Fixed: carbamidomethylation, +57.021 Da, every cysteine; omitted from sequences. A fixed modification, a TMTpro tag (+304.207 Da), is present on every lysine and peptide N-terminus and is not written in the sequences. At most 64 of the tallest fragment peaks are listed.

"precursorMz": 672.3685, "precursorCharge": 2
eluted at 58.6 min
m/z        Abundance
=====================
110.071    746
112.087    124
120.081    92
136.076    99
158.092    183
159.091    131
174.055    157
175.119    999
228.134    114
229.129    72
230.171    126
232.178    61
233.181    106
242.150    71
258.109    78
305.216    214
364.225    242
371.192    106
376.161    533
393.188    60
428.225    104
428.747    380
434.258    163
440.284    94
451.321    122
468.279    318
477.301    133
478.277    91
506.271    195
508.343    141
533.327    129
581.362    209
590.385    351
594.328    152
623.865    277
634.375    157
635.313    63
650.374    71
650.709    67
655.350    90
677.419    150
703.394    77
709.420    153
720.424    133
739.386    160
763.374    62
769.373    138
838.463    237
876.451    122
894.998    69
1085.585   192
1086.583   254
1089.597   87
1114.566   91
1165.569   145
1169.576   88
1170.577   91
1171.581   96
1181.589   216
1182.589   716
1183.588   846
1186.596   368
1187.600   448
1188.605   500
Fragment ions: y_1 +R at 175.12, y_2 +W[+31.9898] at 393.19, y_3 +L at 506.27, y_4 +E at 635.31, y_5 +Q at 763.37, y_6 +I at 876.45, b_1 +Y at 468.28, b_2 +I at 581.36, b_3 +Q at 709.42, b_4 +E at 838.46, y_1-NH3 at 158.09, y_2-NH3 at 376.16, a_1 at 440.28, internal-IQE at 371.19, immonium R-NH3 at 112.09, immonium Y at 136.08, immonium W at 159.09, whole tag at 305.22
Assignment: YIQELW[+31.9898]R
Reliability: good
Other contenders: -
Modified residues: dioxidation on W6
Matched intensity: 30%
Bonds covered: 6 of 6
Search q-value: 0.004
Measured neutral mass: 1342.722 Da

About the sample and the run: Species sampled: Homo sapiens. Experimental condition: material: cells. Proteins were digested with trypsin. Fragmentation type: HCD.